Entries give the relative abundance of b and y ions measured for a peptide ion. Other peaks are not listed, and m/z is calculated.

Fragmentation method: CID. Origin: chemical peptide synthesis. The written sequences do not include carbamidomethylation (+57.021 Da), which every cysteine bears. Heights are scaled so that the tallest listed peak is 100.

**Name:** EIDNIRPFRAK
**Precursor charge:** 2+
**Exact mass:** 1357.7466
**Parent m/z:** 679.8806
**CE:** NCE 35
|| Peak m/z || int || assignment ||
|| 218.150 || 1 || y_2 ||
|| 243.134 || 1 || b_2 ||
|| 358.161 || 1 || b_3 ||
|| 371.198 || 2 || b_6++ ||
|| 374.251 || 3 || y_3 ||
|| 387.740 || 1 || y_6++ ||
|| 419.725 || 4 || b_7++ ||
|| 444.282 || 3 || y_7++ ||
|| 472.204 || 4 || b_4 ||
|| 493.259 || 3 || b_8++ ||
|| 501.304 || 100 || y_8++ ||
|| 521.319 || 1 || y_4 ||
|| 558.817 || 3 || y_9++ ||
|| 571.309 || 25 || b_9++ ||
|| 585.288 || 3 || b_5 ||
|| 606.828 || 71 || b_10++ ||
|| 618.372 || 28 || y_5 ||
|| 741.389 || 16 || b_6 ||
|| 774.473 || 1 || y_6 ||
|| 838.442 || 1 || b_7 ||
|| 887.557 || 1 || y_7 ||
|| 985.510 || 3 || b_8 ||
|| 1001.600 || 1 || y_8 ||
|| 1116.627 || 1 || y_9 ||
|| 1212.648 || 5 || b_10 ||

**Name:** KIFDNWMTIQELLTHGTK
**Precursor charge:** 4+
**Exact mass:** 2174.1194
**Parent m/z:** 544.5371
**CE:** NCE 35
|| Peak m/z || int || assignment ||
|| 195.131 || 1 || b_3++ ||
|| 219.462 || 1 || y_6+++ ||
|| 221.624 || 1 || y_4++ ||
|| 242.186 || 3 || b_2 ||
|| 248.160 || 1 || y_2 ||
|| 257.157 || 1 || y_7+++ ||
|| 272.148 || 1 || y_5++ ||
|| 300.171 || 1 || y_8+++ ||
|| 305.182 || 1 || y_3 ||
|| 309.666 || 2 || b_5++ ||
|| 328.690 || 2 || y_6++ ||
|| 342.857 || 1 || y_9+++ ||
|| 380.552 || 8 || y_10+++ ||
|| 385.232 || 4 || y_7++ ||
|| 389.255 || 25 || b_3 ||
|| 402.706 || 27 || b_6++ ||
|| 414.235 || 8 || y_11+++ ||
|| 442.241 || 1 || y_4 ||
|| 449.753 || 3 || y_8++ ||
|| 457.915 || 21 || y_12+++ ||
|| 468.226 || 5 || b_7++ ||
|| 504.282 || 6 || b_4 ||
|| 513.783 || 14 || y_9++ ||
|| 518.750 || 9 || b_8++ ||
|| 519.941 || 13 || y_13+++ ||
|| 570.325 || 10 || y_10++ ||
|| 575.292 || 1 || b_9++ ||
|| 596.298 || 1 || y_15+++ ||
|| 618.325 || 10 || b_5 ||
|| 620.848 || 67 || y_11++ ||
|| 624.322 || 1 || b_15+++ ||
|| 639.321 || 4 || b_10++ ||
|| 643.329 || 1 || b_16+++ ||
|| 656.373 || 2 || y_6 ||
|| 683.015 || 2 || y_17+++ ||
|| 686.369 || 100 || y_12++ ||
|| 703.842 || 2 || b_11++ ||
|| 760.384 || 1 || b_12++ ||
|| 769.457 || 1 || y_7 ||
|| 779.408 || 5 || y_13++ ||
|| 804.404 || 14 || b_6 ||
|| 836.430 || 1 || y_14++ ||
|| 867.450 || 1 || b_14++ ||
|| 898.499 || 1 || y_8 ||
|| 935.444 || 2 || b_7 ||
|| 964.490 || 1 || b_16++ ||
|| 967.477 || 1 || y_16++ ||
|| 1026.558 || 1 || y_9 ||
|| 1036.492 || 1 || b_8 ||

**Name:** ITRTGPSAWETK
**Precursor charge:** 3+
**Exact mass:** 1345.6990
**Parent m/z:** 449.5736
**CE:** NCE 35
|| Peak m/z || int || assignment ||
|| 147.113 || 4 || y_1 ||
|| 186.124 || 2 || b_3++ ||
|| 189.105 || 1 || y_3++ ||
|| 215.139 || 6 || b_2 ||
|| 248.160 || 24 || y_2 ||
|| 265.158 || 2 || b_5++ ||
|| 282.145 || 9 || y_4++ ||
|| 313.685 || 7 || b_6++ ||
|| 317.663 || 8 || y_5++ ||
|| 357.201 || 10 || b_7++ ||
|| 361.179 || 2 || y_6++ ||
|| 371.240 || 4 || b_3 ||
|| 377.203 || 9 || y_3 ||
|| 392.719 || 16 || b_8++ ||
|| 409.706 || 16 || y_7++ ||
|| 438.217 || 58 || y_8++ ||
|| 472.288 || 10 || b_4 ||
|| 485.759 || 6 || b_9++ ||
|| 488.740 || 2 || y_9++ ||
|| 529.309 || 13 || b_5 ||
|| 550.280 || 24 || b_10++ ||
|| 563.282 || 39 || y_4 ||
|| 566.791 || 58 || y_10++ ||
|| 600.804 || 15 || b_11++ ||
|| 617.315 || 100 || y_11++ ||
|| 626.362 || 2 || b_6 ||
|| 634.320 || 19 || y_5 ||
|| 713.394 || 6 || b_7 ||
|| 721.352 || 16 || y_6 ||
|| 784.431 || 9 || b_8 ||
|| 818.404 || 2 || y_7 ||
|| 875.426 || 1 || y_8 ||
|| 970.510 || 1 || b_9 ||
|| 1099.553 || 1 || b_10 ||

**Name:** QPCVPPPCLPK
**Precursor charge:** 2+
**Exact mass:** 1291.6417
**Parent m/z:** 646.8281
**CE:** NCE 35
|| Peak m/z || int || assignment ||
|| 226.119 || 1 || b_2 ||
|| 244.166 || 2 || y_2 ||
|| 356.197 || 1 || y_6++ ||
|| 357.250 || 1 || y_3 ||
|| 386.149 || 1 || b_3 ||
|| 404.723 || 4 || y_7++ ||
|| 454.257 || 1 || y_8++ ||
|| 485.218 || 2 || b_4 ||
|| 517.280 || 1 || y_4 ||
|| 534.272 || 3 || y_9++ ||
|| 582.270 || 3 || b_5 ||
|| 614.333 || 4 || y_5 ||
|| 679.323 || 1 || b_6 ||
|| 711.386 || 5 || y_6 ||
|| 776.376 || 1 || b_7 ||
|| 808.439 || 100 || y_7 ||
|| 907.507 || 1 || y_8 ||
|| 936.407 || 1 || b_8 ||
|| 1049.491 || 1 || b_9 ||
|| 1067.538 || 1 || y_9 ||
|| 1146.543 || 1 || b_10 ||
|| 1164.590 || 1 || y_10 ||

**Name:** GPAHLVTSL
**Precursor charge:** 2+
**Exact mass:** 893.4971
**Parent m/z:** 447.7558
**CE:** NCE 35
|| Peak m/z || int || assignment ||
|| 132.102 || 8 || y_1 ||
|| 155.081 || 2 || b_2 ||
|| 182.092 || 1 || b_4++ ||
|| 219.134 || 46 || y_2 ||
|| 226.119 || 1 || b_3 ||
|| 288.169 || 1 || b_6++ ||
|| 320.182 || 38 || y_3 ||
|| 335.200 || 1 || y_6++ ||
|| 338.692 || 4 || b_7++ ||
|| 363.178 || 8 || b_4 ||
|| 370.719 || 2 || y_7++ ||
|| 382.208 || 25 || b_8++ ||
|| 419.245 || 12 || y_8++ ||
|| 419.250 || 12 || y_4 ||
|| 476.262 || 10 || b_5 ||
|| 532.334 || 5 || y_5 ||
|| 575.330 || 100 || b_6 ||
|| 669.393 || 2 || y_6 ||
|| 676.378 || 87 || b_7 ||
|| 740.430 || 3 || y_7 ||
|| 763.410 || 49 || b_8 ||
|| 837.483 || 1 || y_8 ||

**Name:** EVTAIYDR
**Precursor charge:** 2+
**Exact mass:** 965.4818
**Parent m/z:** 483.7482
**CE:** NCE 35
|| Peak m/z || int || assignment ||
|| 175.119 || 1 || y_1 ||
|| 229.118 || 5 || b_2 ||
|| 290.146 || 9 || y_2 ||
|| 319.169 || 1 || y_5++ ||
|| 330.166 || 1 || b_3 ||
|| 369.693 || 11 || y_6++ ||
|| 401.203 || 2 || b_4 ||
|| 419.227 || 1 || y_7++ ||
|| 453.209 || 100 || y_3 ||
|| 514.287 || 6 || b_5 ||
|| 566.293 || 28 || y_4 ||
|| 637.330 || 9 || y_5 ||
|| 677.350 || 1 || b_6 ||
|| 738.378 || 20 || y_6 ||
|| 792.377 || 1 || b_7 ||
|| 837.446 || 1 || y_7 ||

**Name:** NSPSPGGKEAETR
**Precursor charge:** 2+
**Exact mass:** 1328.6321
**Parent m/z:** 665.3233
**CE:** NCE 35
|| Peak m/z || int || assignment ||
|| 202.082 || 1 || b_2 ||
|| 276.167 || 15 || y_2 ||
|| 299.135 || 1 || b_3 ||
|| 363.182 || 1 || b_8++ ||
|| 386.167 || 1 || b_4 ||
|| 405.209 || 1 || y_3 ||
|| 424.217 || 1 || y_8++ ||
|| 427.704 || 1 || b_9++ ||
|| 463.222 || 1 || b_10++ ||
|| 472.743 || 20 || y_9++ ||
|| 476.246 || 5 || y_4 ||
|| 483.220 || 1 || b_5 ||
|| 516.259 || 4 || y_10++ ||
|| 540.241 || 1 || b_6 ||
|| 564.786 || 100 || y_11++ ||
|| 578.267 || 1 || b_12++ ||
|| 597.263 || 1 || b_7 ||
|| 605.289 || 4 || y_5 ||
|| 608.302 || 13 || y_12++ ||
|| 725.358 || 1 || b_8 ||
|| 733.384 || 1 || y_6 ||
|| 790.405 || 2 || y_7 ||
|| 847.427 || 2 || y_8 ||
|| 854.400 || 3 || b_9 ||
|| 925.437 || 1 || b_10 ||
|| 944.480 || 22 || y_9 ||
|| 1031.512 || 4 || y_10 ||
|| 1054.480 || 11 || b_11 ||
|| 1128.564 || 9 || y_11 ||
|| 1155.528 || 1 || b_12 ||
|| 1215.596 || 1 || y_12 ||

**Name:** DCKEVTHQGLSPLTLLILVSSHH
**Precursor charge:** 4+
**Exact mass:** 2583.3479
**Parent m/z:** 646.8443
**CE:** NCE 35
|| Peak m/z || int || assignment ||
|| 189.428 || 1 || y_5+++ ||
|| 190.587 || 1 || y_3++ ||
|| 227.122 || 4 || y_6+++ ||
|| 234.104 || 1 || y_4++ ||
|| 264.817 || 1 || y_7+++ ||
|| 267.105 || 1 || b_4++ ||
|| 276.065 || 7 || b_2 ||
|| 293.136 || 3 || y_2 ||
|| 302.512 || 2 || y_8+++ ||
|| 333.484 || 1 || b_8+++ ||
|| 340.180 || 4 || y_6++ ||
|| 340.206 || 4 || y_9+++ ||
|| 352.491 || 1 || b_9+++ ||
|| 367.163 || 2 || b_6++ ||
|| 380.168 || 7 || y_3 ||
|| 390.185 || 4 || b_10+++ ||
|| 396.722 || 8 || y_7++ ||
|| 404.160 || 3 || b_3 ||
|| 411.584 || 7 || y_11+++ ||
|| 419.196 || 4 || b_11+++ ||
|| 443.934 || 5 || y_12+++ ||
|| 451.547 || 3 || b_12+++ ||
|| 453.264 || 5 || y_8++ ||
|| 467.200 || 32 || y_4 ||
|| 472.945 || 3 || y_13+++ ||
|| 489.242 || 5 || b_13+++ ||
|| 499.722 || 12 || b_8++ ||
|| 510.640 || 6 || y_14+++ ||
|| 522.924 || 8 || b_14+++ ||
|| 528.232 || 7 || b_9++ ||
|| 529.647 || 6 || y_15+++ ||
|| 533.202 || 19 || b_4 ||
|| 560.330 || 14 || y_10++ ||
|| 560.619 || 14 || b_15+++ ||
|| 566.268 || 71 || y_5 ||
|| 572.333 || 18 || y_16+++ ||
|| 584.774 || 10 || b_10++ ||
|| 628.290 || 100 || b_11++ ||
|| 632.271 || 32 || b_5 ||
|| 636.008 || 15 || b_17+++ ||
|| 651.702 || 1 || y_18+++ ||
|| 665.398 || 8 || y_12++ ||
|| 673.703 || 6 || b_18+++ ||
|| 676.817 || 2 || b_12++ ||
|| 679.352 || 48 || y_6 ||
|| 684.725 || 11 || y_19+++ ||
|| 706.726 || 5 || b_19+++ ||
|| 708.914 || 8 || y_13++ ||
|| 727.739 || 13 || y_20+++ ||
|| 733.319 || 17 || b_6 ||
|| 733.359 || 17 || b_13++ ||
|| 735.736 || 7 || b_20+++ ||
|| 765.456 || 8 || y_14++ ||
|| 770.437 || 16 || y_21+++ ||
|| 783.883 || 35 || b_14++ ||
|| 792.436 || 36 || y_7 ||
|| 793.967 || 31 || y_15++ ||
|| 810.433 || 11 || b_22+++ ||
|| 840.425 || 77 || b_15++ ||
|| 857.996 || 9 || y_16++ ||
|| 870.377 || 11 || b_7 ||
|| 896.967 || 78 || b_16++ ||
|| 905.520 || 12 || y_8 ||
|| 926.526 || 5 || y_17++ ||
|| 953.509 || 31 || b_17++ ||
|| 998.436 || 2 || b_8 ||
|| 1018.604 || 2 || y_9 ||
|| 1026.584 || 1 || y_19++ ||
|| 1055.458 || 1 || b_9 ||
|| 1059.585 || 3 || b_19++ ||
|| 1091.105 || 1 || y_20++ ||
|| 1103.101 || 1 || b_20++ ||
|| 1119.652 || 1 || y_10 ||
|| 1146.617 || 2 || b_21++ ||
|| 1168.542 || 1 || b_10 ||
|| 1255.574 || 1 || b_11 ||
|| 1329.789 || 1 || y_12 ||
|| 1352.626 || 1 || b_12 ||

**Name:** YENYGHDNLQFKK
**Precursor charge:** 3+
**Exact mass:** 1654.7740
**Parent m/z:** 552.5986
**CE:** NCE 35
|| Peak m/z || int || assignment ||
|| 275.208 || 1 || y_2 ||
|| 293.113 || 5 || b_2 ||
|| 332.213 || 1 || y_5++ ||
|| 382.654 || 1 || b_6++ ||
|| 389.235 || 2 || y_6++ ||
|| 407.156 || 1 || b_3 ||
|| 422.276 || 4 || y_3 ||
|| 440.167 || 6 || b_7++ ||
|| 497.188 || 1 || b_8++ ||
|| 515.277 || 3 || y_8++ ||
|| 543.788 || 100 || y_9++ ||
|| 550.335 || 1 || y_4 ||
|| 570.219 || 1 || b_4 ||
|| 617.760 || 1 || b_10++ ||
|| 625.320 || 4 || y_10++ ||
|| 627.241 || 1 || b_5 ||
|| 663.419 || 1 || y_5 ||
|| 682.341 || 25 || y_11++ ||
|| 746.863 || 7 || y_12++ ||
|| 755.341 || 1 || b_12++ ||
|| 764.300 || 2 || b_6 ||
|| 777.462 || 2 || y_6 ||
|| 879.327 || 1 || b_7 ||
|| 892.489 || 1 || y_7 ||
|| 993.370 || 1 || b_8 ||
|| 1029.548 || 1 || y_8 ||
|| 1086.569 || 1 || y_9 ||
|| 1106.454 || 1 || b_9 ||
|| 1234.512 || 1 || b_10 ||
|| 1381.581 || 1 || b_11 ||

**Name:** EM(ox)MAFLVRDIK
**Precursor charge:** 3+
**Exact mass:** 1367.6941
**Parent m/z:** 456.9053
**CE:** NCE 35
|| Peak m/z || int || assignment ||
|| 147.113 || 3 || y_1 ||
|| 188.116 || 1 || y_3++ ||
|| 260.197 || 52 || y_2 ||
|| 266.166 || 3 || y_4++ ||
|| 277.085 || 4 || b_2 ||
|| 315.700 || 3 || y_5++ ||
|| 372.242 || 76 || y_6++ ||
|| 375.224 || 3 || y_3 ||
|| 408.126 || 7 || b_3 ||
|| 445.777 || 54 || y_7++ ||
|| 479.163 || 1 || b_4 ||
|| 481.295 || 62 || y_8++ ||
|| 546.815 || 100 || y_9++ ||
|| 555.260 || 60 || b_9++ ||
|| 620.333 || 2 || y_10++ ||
|| 626.231 || 1 || b_5 ||
|| 630.393 || 1 || y_5 ||
|| 739.315 || 1 || b_6 ||
|| 743.477 || 1 || y_6 ||
|| 838.384 || 1 || b_7 ||